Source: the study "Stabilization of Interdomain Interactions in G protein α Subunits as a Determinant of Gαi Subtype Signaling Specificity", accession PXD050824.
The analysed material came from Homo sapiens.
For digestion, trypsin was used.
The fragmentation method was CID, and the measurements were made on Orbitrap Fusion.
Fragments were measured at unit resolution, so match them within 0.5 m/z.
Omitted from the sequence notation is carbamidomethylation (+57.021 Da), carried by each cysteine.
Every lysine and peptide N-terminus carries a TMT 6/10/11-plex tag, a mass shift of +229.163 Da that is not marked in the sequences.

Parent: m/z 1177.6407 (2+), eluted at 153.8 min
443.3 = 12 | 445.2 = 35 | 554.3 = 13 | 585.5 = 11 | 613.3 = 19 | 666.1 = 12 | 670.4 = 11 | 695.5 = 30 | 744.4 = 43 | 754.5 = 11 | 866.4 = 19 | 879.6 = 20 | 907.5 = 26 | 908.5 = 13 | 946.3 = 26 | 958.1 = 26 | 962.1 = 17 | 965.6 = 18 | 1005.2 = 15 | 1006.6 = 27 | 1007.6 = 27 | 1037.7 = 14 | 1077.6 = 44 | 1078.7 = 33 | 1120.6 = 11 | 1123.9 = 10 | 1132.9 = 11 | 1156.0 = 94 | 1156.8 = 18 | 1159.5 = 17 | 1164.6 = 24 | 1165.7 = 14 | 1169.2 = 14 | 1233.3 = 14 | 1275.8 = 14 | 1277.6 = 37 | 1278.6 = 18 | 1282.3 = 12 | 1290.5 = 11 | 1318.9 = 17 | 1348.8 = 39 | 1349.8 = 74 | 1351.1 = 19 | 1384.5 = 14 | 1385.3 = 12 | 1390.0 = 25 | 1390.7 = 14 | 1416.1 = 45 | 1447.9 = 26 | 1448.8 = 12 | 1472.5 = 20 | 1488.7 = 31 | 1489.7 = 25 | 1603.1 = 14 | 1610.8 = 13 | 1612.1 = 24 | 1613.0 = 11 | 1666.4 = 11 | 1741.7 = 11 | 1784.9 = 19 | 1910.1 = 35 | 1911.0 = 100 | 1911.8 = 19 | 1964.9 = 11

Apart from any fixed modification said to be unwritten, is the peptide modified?
Modifications to report: none.

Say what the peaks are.
ion	m/z
b2	445.2
b4	613.3
y13-H2O^2+	666.1
b5	744.4
y8	866.4
a6	879.6
b6	907.5
b6 isotope	908.5
y9	965.6
b7	1006.6
b8	1077.6
b8 isotope	1078.7
y11	1164.6
y11 isotope	1165.7
y12	1277.6
y12 isotope	1278.6
y13	1348.8
y14	1447.9
y14 isotope	1448.8
b12	1488.7
b12 isotope	1489.7
y15	1610.8
y18	1910.1
b16	1964.9

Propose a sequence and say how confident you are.
1. NTPAMYVAIQAVLSLYASGR (prob. 0.99)

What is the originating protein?
Actin, cytoplasmic 2 (ACTG1, P63261), residues 128 to 147; number of other genes with the same peptide: 2.

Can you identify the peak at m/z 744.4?
m/z 744.4 corresponds to b5, i.e. the first 5 residues (NTPAM), charge 1+.

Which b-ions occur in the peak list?
b2, b4, b5, b6, b7, b8, b12 and b16.

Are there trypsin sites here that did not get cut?
No missed cleavages.